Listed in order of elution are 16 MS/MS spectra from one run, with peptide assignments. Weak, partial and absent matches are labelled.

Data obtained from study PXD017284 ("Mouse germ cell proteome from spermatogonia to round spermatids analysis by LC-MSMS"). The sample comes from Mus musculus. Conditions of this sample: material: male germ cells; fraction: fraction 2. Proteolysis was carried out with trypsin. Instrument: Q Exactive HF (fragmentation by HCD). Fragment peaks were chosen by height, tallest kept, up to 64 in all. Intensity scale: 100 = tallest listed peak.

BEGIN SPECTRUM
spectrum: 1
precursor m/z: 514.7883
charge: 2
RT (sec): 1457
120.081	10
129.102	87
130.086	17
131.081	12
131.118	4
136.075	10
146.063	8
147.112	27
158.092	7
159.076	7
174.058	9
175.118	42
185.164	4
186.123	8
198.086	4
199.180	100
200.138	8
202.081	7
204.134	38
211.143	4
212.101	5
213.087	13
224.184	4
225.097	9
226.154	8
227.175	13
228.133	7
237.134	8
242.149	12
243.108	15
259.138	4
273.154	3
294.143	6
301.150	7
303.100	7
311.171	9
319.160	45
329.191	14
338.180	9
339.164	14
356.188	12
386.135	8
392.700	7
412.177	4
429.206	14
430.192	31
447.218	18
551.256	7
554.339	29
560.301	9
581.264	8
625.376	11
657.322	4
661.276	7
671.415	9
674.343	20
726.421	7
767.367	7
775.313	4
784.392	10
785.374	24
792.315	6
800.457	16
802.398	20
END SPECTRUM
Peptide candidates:
1) LIQNIQN[+0.9840]GK	very high, 99%
Modified residues: deamidation on N7; Cleavages seen: 7 of 8
Identified fragments: 129.102 -> y1-18, 130.086 -> y1-17, 147.112 -> y1, 186.123 -> y2-18, 199.180 -> a2, 204.134 -> y2, 227.175 -> b2, 301.150 -> y3-18, 319.160 -> y3, 356.188 -> int(IQN), 429.206 -> y4-18, 430.192 -> y4-17, 447.218 -> y4, 560.301 -> y5, 657.322 -> y6-17, 674.343 -> y6, 785.374 -> y7-17, 802.398 -> y7

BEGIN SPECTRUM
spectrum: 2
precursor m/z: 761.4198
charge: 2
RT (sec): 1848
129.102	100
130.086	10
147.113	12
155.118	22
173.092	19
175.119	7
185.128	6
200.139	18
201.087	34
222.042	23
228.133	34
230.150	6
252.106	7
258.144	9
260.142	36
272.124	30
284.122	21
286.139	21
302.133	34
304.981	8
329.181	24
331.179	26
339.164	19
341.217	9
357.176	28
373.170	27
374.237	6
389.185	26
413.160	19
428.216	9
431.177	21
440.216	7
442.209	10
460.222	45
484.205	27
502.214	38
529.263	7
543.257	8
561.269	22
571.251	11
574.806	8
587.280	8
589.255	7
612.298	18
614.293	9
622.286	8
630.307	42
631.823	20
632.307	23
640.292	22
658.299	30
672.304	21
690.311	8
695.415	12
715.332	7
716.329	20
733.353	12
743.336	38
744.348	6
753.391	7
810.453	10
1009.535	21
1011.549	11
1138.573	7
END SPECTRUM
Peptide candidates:
1) KAALEAQN[+0.9840]ALHNIK	high, 90%
Modified residues: deamidation on N8; Cleavages seen: 9 of 13
Identified fragments: 129.102 -> y1-18, 130.086 -> y1-17, 147.113 -> y1, 200.139 -> b2, 374.237 -> y3, 574.806 -> b11(2+), 631.823 -> b12(2+), 695.415 -> y6, 810.453 -> y7, 1009.535 -> y9, 1011.549 -> b10, 1138.573 -> y10

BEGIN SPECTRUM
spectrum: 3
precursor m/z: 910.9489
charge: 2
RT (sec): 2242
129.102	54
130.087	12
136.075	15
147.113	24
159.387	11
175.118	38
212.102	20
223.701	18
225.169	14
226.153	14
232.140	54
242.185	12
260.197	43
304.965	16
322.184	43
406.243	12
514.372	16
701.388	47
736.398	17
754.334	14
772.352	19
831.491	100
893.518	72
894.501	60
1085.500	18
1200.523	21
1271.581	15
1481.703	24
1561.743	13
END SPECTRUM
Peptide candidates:
1) KPNPLAN[+0.9840]SNTSGYSELK	high, 90%
Modified residues: deamidation on N7; Cleavages seen: 7 of 16
Identified fragments: 129.102 -> y1-18, 130.087 -> y1-17, 136.075 -> Imm-Y, 147.113 -> y1, 226.153 -> b2, 242.185 -> y2-18, 260.197 -> y2, 322.184 -> b3-18, 736.398 -> b7, 772.352 -> b15-18(2+), 1085.500 -> y10, 1200.523 -> y11, 1271.581 -> y12, 1481.703 -> y14, 1561.743 -> b15

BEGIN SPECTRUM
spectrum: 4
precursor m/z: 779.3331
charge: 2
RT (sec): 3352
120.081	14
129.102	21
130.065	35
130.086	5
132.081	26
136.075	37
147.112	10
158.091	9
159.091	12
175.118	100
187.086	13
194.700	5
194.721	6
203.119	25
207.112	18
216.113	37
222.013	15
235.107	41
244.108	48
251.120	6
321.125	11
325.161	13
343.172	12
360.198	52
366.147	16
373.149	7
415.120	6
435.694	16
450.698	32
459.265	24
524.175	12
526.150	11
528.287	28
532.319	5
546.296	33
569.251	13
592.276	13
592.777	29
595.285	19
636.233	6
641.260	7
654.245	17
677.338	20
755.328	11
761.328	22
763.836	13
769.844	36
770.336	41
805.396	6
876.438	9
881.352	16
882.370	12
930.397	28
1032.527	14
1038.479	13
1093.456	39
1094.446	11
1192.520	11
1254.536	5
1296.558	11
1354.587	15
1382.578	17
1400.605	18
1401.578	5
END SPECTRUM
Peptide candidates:
1) GWEEGVAQMSVGQR and an aluminium ion in place of three protons (+23.958 Da), position not fixed by the fragments	high, 90%
Identified fragments: 158.091 -> y1-17, 159.091 -> Imm-W, 175.118 -> y1, 216.113 -> a2, 244.108 -> b2, 343.172 -> y3-17, 360.198 -> y3, 373.149 -> b3, 459.265 -> y4, 526.150 -> b4, 528.287 -> y5-18, 546.296 -> y5, 677.338 -> y6, 770.336 -> precursor-18(2+), 805.396 -> y7, 876.438 -> y8, 1032.527 -> y10, 1296.558 -> y12-18

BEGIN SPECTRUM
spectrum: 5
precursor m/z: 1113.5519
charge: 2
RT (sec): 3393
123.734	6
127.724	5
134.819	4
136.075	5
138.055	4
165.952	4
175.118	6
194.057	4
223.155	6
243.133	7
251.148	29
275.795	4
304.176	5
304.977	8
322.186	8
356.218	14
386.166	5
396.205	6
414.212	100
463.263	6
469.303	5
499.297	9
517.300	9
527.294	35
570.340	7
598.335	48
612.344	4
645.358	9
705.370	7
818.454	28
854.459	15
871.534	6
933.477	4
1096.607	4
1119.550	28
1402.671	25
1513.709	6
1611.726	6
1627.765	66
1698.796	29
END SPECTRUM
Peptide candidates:
1) YLHLAPQPADGEDLPAYQAR picked at isotope +1	high, 90%
Modified residues: none; Cleavages seen: 9 of 19
Identified fragments: 136.075 -> Imm-Y, 175.118 -> y1, 223.155 -> int(LH-28), 251.148 -> int(LH), 322.186 -> int(HLA), 396.205 -> b3-18, 414.212 -> b3, 527.294 -> b4, 570.340 -> a5, 598.335 -> b5, 705.370 -> y6, 818.454 -> y7, 933.477 -> y8, 1119.550 -> y10, 1402.671 -> y13, 1513.709 -> y14-17, 1627.765 -> y15, 1698.796 -> y16

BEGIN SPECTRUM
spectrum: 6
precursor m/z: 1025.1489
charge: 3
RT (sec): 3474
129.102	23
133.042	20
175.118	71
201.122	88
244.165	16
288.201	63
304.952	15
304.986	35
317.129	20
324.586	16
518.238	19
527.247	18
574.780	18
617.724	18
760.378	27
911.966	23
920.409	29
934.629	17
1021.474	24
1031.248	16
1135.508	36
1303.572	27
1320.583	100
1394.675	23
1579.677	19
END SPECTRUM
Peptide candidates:
1) DLPASENRPDVSLVC[+57.0215]VGQNTC[+57.0215]SQQELR picked at isotope +1	high, 90%
Modified residues: carbamidomethylation on C15 and carbamidomethylation on C21; Cleavages seen: 9 of 26
Identified fragments: 133.042 -> Imm-C(cam), 175.118 -> y1, 201.122 -> a2, 288.201 -> y2, 760.378 -> y6, 920.409 -> y7, 1021.474 -> y8, 1135.508 -> y9, 1303.572 -> y11-17, 1320.583 -> y11, 1394.675 -> b13, 1579.677 -> y13

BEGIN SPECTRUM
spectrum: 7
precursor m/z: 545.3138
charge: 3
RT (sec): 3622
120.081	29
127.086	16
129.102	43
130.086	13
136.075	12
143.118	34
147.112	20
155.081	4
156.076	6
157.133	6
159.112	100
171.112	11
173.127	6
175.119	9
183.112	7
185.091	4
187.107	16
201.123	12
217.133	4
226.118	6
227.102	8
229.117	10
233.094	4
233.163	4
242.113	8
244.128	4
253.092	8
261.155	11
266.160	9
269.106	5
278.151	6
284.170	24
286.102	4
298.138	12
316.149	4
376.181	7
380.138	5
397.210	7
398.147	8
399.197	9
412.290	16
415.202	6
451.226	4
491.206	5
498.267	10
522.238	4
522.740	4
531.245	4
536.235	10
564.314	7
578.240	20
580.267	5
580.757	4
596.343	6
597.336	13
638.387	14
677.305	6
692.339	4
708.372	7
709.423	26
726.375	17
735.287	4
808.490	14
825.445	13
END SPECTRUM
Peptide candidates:
1) KAVIPEAVVEVVDHK picked at isotope +1	very high, 99%
Modified residues: none; Cleavages seen: 10 of 14
Identified fragments: 129.102 -> y1-18, 130.086 -> y1-17, 147.112 -> y1, 183.112 -> b2-17, 266.160 -> y2-18, 284.170 -> y2, 298.138 -> int(PEA), 397.210 -> int(PEAV), 399.197 -> y3, 412.290 -> b4, 451.226 -> int(VVDH), 498.267 -> y4, 597.336 -> y5, 638.387 -> b6, 708.372 -> y6-18, 709.423 -> b7, 726.375 -> y6, 808.490 -> b8, 825.445 -> y7

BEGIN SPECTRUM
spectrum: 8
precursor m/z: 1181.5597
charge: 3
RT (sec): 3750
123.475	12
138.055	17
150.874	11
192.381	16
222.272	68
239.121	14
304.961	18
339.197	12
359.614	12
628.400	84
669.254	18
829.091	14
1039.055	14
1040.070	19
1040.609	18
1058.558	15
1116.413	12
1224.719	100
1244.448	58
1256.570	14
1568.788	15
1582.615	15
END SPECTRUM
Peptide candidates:
1) SNHSNEC[+57.0215]ATDQPLQETQTSSTPSPTTLPISALK picked at isotope +2	low, 60%
2) something unlisted	low, 40%
Identified fragments: 628.400 -> y6, 669.254 -> b6, 1116.413 -> b10, 1224.719 -> y12, 1244.448 -> b11

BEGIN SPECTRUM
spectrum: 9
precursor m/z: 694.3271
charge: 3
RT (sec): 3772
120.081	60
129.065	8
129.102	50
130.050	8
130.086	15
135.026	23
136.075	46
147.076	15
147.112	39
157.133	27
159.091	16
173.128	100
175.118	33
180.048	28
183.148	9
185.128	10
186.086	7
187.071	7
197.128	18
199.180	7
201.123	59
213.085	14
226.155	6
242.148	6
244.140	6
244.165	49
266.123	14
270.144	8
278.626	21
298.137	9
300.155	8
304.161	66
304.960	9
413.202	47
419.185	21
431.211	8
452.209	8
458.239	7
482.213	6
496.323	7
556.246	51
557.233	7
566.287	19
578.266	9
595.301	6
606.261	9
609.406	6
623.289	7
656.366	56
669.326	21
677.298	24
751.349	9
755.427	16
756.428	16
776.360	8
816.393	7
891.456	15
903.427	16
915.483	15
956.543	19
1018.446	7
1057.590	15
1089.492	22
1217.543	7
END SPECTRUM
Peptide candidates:
1) LADWHQLQADSFIHDER	very high, 99%
Modified residues: none; Cleavages seen: 14 of 16; Specificity: one end was not made by the enzyme
Identified fragments: 120.081 -> Imm-F, 157.133 -> a2, 159.091 -> Imm-W, 175.118 -> y1, 185.128 -> b2, 278.626 -> y4(2+), 300.155 -> b3, 304.161 -> y2, 419.185 -> y3, 556.246 -> y4, 623.289 -> b5, 669.326 -> y5, 751.349 -> b6, 816.393 -> y6, 903.427 -> y7, 1018.446 -> y8, 1089.492 -> y9, 1217.543 -> y10

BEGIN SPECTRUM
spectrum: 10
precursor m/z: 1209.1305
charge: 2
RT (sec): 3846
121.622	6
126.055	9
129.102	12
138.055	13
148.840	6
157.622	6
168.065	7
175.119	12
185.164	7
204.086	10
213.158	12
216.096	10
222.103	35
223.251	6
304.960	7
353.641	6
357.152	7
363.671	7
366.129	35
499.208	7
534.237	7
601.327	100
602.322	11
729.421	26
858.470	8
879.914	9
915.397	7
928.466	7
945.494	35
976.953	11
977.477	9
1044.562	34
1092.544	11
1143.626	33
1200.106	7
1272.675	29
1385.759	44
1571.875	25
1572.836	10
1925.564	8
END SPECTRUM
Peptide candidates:
1) VLSQDSNTSVLEVVSEKPLSER picked at isotope +1	very high, 98%
Modified residues: none; Cleavages seen: 10 of 21
Identified fragments: 175.119 -> y1, 185.164 -> a2, 213.158 -> b2, 216.096 -> int(SQ), 601.327 -> y5, 729.421 -> y6, 858.470 -> y7, 915.397 -> b9-17, 928.466 -> y8-17, 945.494 -> y8, 1044.562 -> y9, 1143.626 -> y10, 1200.106 -> precursor-17(2+), 1272.675 -> y11, 1385.759 -> y12

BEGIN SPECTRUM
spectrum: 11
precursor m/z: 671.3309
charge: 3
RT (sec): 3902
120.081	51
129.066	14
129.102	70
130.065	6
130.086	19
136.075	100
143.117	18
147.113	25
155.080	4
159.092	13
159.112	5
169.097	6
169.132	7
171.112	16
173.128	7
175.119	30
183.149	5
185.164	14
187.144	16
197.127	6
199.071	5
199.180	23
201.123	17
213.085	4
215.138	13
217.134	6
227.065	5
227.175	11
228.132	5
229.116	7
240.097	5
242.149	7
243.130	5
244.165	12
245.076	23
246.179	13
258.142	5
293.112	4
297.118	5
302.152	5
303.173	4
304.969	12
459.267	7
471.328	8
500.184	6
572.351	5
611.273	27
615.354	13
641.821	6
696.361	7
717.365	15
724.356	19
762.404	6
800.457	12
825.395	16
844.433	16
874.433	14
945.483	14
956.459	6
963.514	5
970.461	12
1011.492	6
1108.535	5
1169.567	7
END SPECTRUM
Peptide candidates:
1) EDLMGLAIGTHGSN[+0.9840]IQQAR	high, 85%
2) something unlisted	very low, 15%
Modified residues: deamidation on N14; Cleavages seen: 7 of 18
Identified fragments: 175.119 -> y1, 227.065 -> b2-18, 243.130 -> y4-17(2+), 245.076 -> b2, 615.354 -> y5, 762.404 -> y15(2+), 874.433 -> y8, 1011.492 -> y9, 1169.567 -> y11

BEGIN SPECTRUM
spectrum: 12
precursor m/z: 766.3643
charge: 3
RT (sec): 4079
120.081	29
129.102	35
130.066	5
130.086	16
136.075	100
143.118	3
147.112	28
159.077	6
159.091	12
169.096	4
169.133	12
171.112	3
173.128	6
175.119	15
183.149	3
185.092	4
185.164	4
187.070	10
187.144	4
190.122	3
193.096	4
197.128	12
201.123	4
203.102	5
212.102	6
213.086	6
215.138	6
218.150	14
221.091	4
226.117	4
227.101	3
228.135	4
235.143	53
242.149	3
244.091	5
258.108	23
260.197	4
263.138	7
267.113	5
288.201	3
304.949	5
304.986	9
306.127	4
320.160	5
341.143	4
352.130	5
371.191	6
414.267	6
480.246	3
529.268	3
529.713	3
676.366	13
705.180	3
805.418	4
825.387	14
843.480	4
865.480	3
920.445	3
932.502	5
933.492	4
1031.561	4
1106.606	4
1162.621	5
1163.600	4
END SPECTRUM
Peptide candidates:
1) YVGYMYETLDQKEPVFDAK picked at isotope +1	high, 90%
Modified residues: none; Cleavages seen: 7 of 18
Identified fragments: 120.081 -> Imm-F, 129.102 -> y1-18, 130.086 -> y1-17, 136.075 -> Imm-Y, 147.112 -> y1, 159.077 -> int(DA-28), 169.133 -> int(PV-28), 187.070 -> int(DA), 187.144 -> int(TL-28), 193.096 -> int(GY-28), 197.128 -> int(PV), 201.123 -> y2-17, 215.138 -> int(TL), 218.150 -> y2, 221.091 -> int(GY), 227.101 -> int(EP), 235.143 -> a2, 244.091 -> int(DQ), 263.138 -> b2, 320.160 -> b3, 352.130 -> int(GYM), 480.246 -> y4, 676.366 -> y6, 933.492 -> y8

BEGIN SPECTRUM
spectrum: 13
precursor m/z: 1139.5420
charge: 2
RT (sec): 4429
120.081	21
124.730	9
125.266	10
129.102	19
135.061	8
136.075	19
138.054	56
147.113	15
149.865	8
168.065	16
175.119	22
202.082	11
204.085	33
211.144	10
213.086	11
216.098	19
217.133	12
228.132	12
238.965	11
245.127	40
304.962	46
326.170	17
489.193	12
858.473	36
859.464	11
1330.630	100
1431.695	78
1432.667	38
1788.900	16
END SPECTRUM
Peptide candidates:
1) SQSADPFITPEMDAGISNIQR picked at isotope +1	high, 90%
Modified residues: none; Cleavages seen: 6 of 20
Identified fragments: 120.081 -> Imm-F, 175.119 -> y1, 202.082 -> int(SN), 213.086 -> int(DP), 216.098 -> b2, 217.133 -> int(PF-28), 228.132 -> int(NI), 245.127 -> int(PF), 489.193 -> b5, 858.473 -> y8, 1330.630 -> y12, 1431.695 -> y13, 1788.900 -> y16

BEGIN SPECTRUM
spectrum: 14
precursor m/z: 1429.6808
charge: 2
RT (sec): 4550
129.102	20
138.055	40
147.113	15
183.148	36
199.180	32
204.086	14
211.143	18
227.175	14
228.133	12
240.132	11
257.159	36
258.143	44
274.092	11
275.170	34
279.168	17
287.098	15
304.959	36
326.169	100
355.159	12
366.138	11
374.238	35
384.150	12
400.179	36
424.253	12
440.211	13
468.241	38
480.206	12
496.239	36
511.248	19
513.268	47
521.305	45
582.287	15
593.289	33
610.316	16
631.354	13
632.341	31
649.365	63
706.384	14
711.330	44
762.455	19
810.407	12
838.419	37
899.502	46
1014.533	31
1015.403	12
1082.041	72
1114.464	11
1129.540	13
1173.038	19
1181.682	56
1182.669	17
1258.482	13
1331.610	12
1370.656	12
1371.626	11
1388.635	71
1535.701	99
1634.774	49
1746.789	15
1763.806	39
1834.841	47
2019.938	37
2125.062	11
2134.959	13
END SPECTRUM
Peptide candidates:
1) LLDGNPLDGQAEVFGSDDDHIQFVQK picked at isotope +1	very high, 99%
Modified residues: none; Cleavages seen: 20 of 25
Identified fragments: 129.102 -> y1-18, 147.113 -> y1, 183.148 -> int(PL-28), 199.180 -> a2, 211.143 -> int(PL), 227.175 -> b2, 228.133 -> int(VQ), 257.159 -> y2-18, 258.143 -> y2-17, 275.170 -> y2, 287.098 -> int(DGN), 326.169 -> int(PLD), 374.238 -> y3, 384.150 -> int(DGNP), 400.179 -> int(LDGN), 440.211 -> int(NPLD), 496.239 -> b5-17, 511.248 -> int(PLDGQ), 513.268 -> b5, 521.305 -> y4, 582.287 -> int(PLDGQA), 593.289 -> b6-17, 610.316 -> b6, 632.341 -> y5-17, 649.365 -> y5, 706.384 -> b7-17, 762.455 -> y6, 838.419 -> b8, 899.502 -> y7, 1014.533 -> y8, 1129.540 -> y9, 1173.038 -> y21(2+), 1331.610 -> y11, 1370.656 -> y12-18, 1371.626 -> y12-17, 1388.635 -> y12, 1535.701 -> y13, 1634.774 -> y14, 1746.789 -> y15-17, 1763.806 -> y15, 1834.841 -> y16, 2019.938 -> y18, 2134.959 -> y19

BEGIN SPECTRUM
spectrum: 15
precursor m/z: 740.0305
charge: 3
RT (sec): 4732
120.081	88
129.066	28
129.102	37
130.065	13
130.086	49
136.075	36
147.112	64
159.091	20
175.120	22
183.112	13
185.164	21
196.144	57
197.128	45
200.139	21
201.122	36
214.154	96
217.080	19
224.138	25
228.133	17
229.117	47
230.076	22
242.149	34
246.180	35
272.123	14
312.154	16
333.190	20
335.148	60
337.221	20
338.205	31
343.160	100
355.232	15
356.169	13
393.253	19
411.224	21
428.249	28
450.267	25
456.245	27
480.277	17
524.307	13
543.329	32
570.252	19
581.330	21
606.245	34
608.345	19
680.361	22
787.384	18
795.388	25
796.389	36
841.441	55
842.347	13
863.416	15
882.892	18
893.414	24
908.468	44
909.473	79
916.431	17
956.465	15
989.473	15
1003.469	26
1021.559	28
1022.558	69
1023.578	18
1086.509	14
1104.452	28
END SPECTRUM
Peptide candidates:
1) QILVGDIGDTVEDPYTSFVK with a sodium ion in place of a proton (+21.982 Da) (unlocalised)	high, 90%
Identified fragments: 120.081 -> Imm-F, 129.102 -> y1-18, 130.086 -> y1-17, 136.075 -> Imm-Y, 147.112 -> y1, 197.128 -> y3(2+), 214.154 -> a2, 224.138 -> b2-18, 242.149 -> b2, 246.180 -> y2, 272.123 -> int(VGD), 337.221 -> b3-18, 338.205 -> b3-17, 343.160 -> int(GDIG), 355.232 -> b3, 393.253 -> y3, 480.277 -> y4, 581.330 -> y5, 608.345 -> b6-18, 841.441 -> y7, 882.892 -> y16(2+), 956.465 -> y8

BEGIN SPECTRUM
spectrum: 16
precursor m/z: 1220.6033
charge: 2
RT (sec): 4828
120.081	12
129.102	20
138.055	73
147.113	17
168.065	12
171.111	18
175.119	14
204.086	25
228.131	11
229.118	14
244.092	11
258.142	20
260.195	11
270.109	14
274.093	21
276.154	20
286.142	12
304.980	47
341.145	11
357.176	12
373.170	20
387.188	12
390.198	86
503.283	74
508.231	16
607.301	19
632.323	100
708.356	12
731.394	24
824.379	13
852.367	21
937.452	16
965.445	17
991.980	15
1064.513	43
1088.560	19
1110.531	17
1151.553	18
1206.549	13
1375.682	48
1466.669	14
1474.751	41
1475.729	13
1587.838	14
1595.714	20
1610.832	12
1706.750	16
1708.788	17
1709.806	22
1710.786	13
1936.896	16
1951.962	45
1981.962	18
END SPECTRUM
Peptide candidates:
1) AVGETPC[+57.0215]HLVSSLDELVELNEK picked at isotope +1	very high, 99%
Modified residues: carbamidomethylation on C7; Cleavages seen: 17 of 21
Identified fragments: 129.102 -> y1-18, 147.113 -> y1, 171.111 -> b2, 228.131 -> b3, 229.118 -> int(LD), 244.092 -> int(NE), 258.142 -> y2-18, 276.154 -> y2, 357.176 -> b4, 373.170 -> y3-17, 387.188 -> int(VGET), 390.198 -> y3, 503.283 -> y4, 508.231 -> int(PC[+57.0215]HL), 607.301 -> int(PC[+57.0215]HLV), 632.323 -> y5, 731.394 -> y6, 852.367 -> b8, 937.452 -> a9, 965.445 -> b9, 1064.513 -> b10, 1088.560 -> y9, 1151.553 -> b11, 1375.682 -> y12, 1466.669 -> b14, 1474.751 -> y13, 1587.838 -> y14, 1595.714 -> b15, 1708.788 -> b16, 1709.806 -> b16+i, 1936.896 -> b18, 1981.962 -> y17